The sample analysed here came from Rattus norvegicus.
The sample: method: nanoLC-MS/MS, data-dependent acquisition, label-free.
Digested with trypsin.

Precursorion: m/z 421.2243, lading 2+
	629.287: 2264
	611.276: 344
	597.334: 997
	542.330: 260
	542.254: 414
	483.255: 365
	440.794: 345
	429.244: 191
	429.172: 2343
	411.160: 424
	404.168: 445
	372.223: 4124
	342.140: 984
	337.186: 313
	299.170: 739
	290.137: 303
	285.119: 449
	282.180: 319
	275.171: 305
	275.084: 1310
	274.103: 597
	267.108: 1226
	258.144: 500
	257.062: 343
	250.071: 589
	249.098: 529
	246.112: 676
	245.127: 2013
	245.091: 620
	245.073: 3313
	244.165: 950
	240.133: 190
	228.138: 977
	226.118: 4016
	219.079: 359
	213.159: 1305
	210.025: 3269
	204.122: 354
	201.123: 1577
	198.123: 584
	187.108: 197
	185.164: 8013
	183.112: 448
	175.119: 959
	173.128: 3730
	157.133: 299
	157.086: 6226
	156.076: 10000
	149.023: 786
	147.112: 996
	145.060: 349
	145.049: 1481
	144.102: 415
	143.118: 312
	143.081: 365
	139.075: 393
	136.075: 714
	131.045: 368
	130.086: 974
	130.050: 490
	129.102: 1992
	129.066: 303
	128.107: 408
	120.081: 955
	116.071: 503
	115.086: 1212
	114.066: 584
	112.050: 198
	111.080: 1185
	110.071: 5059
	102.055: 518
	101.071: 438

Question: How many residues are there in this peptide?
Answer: The peptide has 8 residues.

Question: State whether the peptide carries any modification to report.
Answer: No reportable modification.

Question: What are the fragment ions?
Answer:
* 102.055 = immonium E
* 110.071 = immonium H
* 156.076 = y1
* 185.164 = a2
* 213.159 = b2
* 240.133 = int(LSG-H2O)
* 258.144 = int(LSG)
* 267.108 = y2-H2O
* 274.103 = int(SGE)
* 282.180 = b3-H2O
* 285.119 = y2
* 342.140 = y3
* 411.160 = y4-H2O
* 429.172 = y4
* 542.254 = y5
* 611.276 = y6-H2O
* 629.287 = y6

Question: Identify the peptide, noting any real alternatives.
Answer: VISLSGEH
Conf.: 0.99

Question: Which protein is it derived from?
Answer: Superoxide dismutase [Cu-Zn] (Sod1, P07632), residues 104 to 111; number of other genes with the same peptide: 1.

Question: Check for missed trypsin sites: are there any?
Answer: No missed sites.